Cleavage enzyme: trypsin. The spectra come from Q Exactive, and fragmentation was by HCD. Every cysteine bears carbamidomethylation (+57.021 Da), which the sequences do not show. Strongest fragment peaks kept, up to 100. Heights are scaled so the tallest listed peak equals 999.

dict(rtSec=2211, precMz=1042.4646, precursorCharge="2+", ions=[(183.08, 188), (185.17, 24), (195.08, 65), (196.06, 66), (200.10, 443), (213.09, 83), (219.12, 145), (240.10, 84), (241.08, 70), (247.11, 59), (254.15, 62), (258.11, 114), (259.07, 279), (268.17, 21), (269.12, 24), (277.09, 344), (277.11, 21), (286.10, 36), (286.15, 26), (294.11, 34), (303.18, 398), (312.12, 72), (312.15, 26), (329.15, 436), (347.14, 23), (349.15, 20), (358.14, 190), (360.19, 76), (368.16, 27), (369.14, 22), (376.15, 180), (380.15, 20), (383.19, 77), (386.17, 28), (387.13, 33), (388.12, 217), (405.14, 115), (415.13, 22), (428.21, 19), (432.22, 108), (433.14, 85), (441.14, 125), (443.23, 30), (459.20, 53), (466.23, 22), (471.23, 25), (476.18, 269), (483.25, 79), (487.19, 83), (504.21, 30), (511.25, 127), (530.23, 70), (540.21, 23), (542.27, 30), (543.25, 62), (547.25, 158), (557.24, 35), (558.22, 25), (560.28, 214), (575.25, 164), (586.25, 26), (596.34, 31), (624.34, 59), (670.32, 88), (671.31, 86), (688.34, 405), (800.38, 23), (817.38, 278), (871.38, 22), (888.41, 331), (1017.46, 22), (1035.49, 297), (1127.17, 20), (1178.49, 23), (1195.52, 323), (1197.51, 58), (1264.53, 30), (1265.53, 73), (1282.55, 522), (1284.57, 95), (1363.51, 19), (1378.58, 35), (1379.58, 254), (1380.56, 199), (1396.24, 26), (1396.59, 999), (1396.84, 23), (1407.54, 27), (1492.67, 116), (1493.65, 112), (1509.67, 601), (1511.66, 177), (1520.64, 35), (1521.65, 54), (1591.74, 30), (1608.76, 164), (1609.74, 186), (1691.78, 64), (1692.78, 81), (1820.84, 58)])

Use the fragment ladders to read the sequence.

Precursor m/z 1042.4646, charge 2+, neutral mass 2082.915 Da.

y ions in order from the C-terminus, measured from water plus a proton (19.018):
y2 303.18: +284.16 = a gap (could be Q + R, in either order)
y3 432.22: +129.04 = E
y4 560.28: +128.06 = Q
y6 817.38: +257.10 = a gap (could be A + W, or C(+57.02) + P, or E + Q, in either order)
y7 888.41: +71.03 = A
y8 1035.49: +147.08 = F
y9 1195.52: +160.03 = C(+57.02)
y10 1282.55: +87.03 = S
y12 1509.67: +227.12 = a gap (could be A + R, or L/I + N, or Q + V, in either order)
What is left from the last y ion to MH+: 574.25 = residues not identified by this step

The b ladder begins at 1.007 (a proton) and is read from the N-terminus:
b2 200.10: +199.09 = a gap (could be A + Q, in either order)
b3 329.15: +129.05 = E
b4 476.18: +147.03 = M(+15.99)
b5 575.25: +99.07 = V
b6 688.34: +113.09 = L/I
b ion 1396.59: +708.25 = residues not identified by this step

Joining the ladders at b 688.34 and y 1282.55: 114.04 = N
Joining the ladders at b 1396.59 and y 817.38: 129.04 = E
Joining the ladders at b 1396.59 and y 560.28: 128.06 = Q

Sequence with mass gaps: [gap 199.09]EM(ox)VLNSCFAEQQE[gap 284.16]. I and L are not distinguished.

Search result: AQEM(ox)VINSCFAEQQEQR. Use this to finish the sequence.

AQ weighs 199.096, for the gap of 199.09.
QR weighs 284.160, for the gap of 284.16.
Total: 2082.910 Da calculated, 2082.915 Da from the precursor.

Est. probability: 99%
Explained peaks: 183.08 -> b2-NH3 | 200.10 -> b2 | 219.12 -> internal M(ox)V-CO | 240.10 -> internal QE-H2O | 247.11 -> internal M(ox)V | 258.11 -> internal QE | 259.07 -> internal EM(ox)-H2O | 277.09 -> internal EM(ox) | 286.15 -> y2-NH3 | 303.18 -> y2 | 312.12 -> b3-NH3 | 329.15 -> b3 | 358.14 -> internal EM(ox)V-H2O | 360.19 -> internal M(ox)VI | 368.16 -> internal EQQ-H2O | 376.15 -> internal EM(ox)V | 386.17 -> internal EQQ | 387.13 -> internal QEM(ox)-H2O | 405.14 -> internal QEM(ox) | 432.22 -> y3 | 476.18 -> b4 | 504.21 -> internal QEM(ox)V | 511.25 -> b5-CH4SO | 542.27 -> y4-H2O | 543.25 -> y4-NH3 | 547.25 -> a5 | 557.24 -> b5-H2O | 558.22 -> b5-NH3 | 560.28 -> y4 | 575.25 -> b5 | 624.34 -> b6-CH4SO | 670.32 -> b6-H2O | 671.31 -> b6-NH3 | 688.34 -> b6 | 817.38 -> y6 | 888.41 -> y7 | 1035.49 -> y8 | 1178.49 -> b10-H2O | 1195.52 -> y9 | 1264.53 -> y10-H2O | 1265.53 -> y10-NH3 | 1282.55 -> y10 | 1378.58 -> b12-H2O | 1396.59 -> b12 | 1509.67 -> y12 | 1691.78 -> y14-CH4SO | 1692.78 -> y14-CH4SO M+1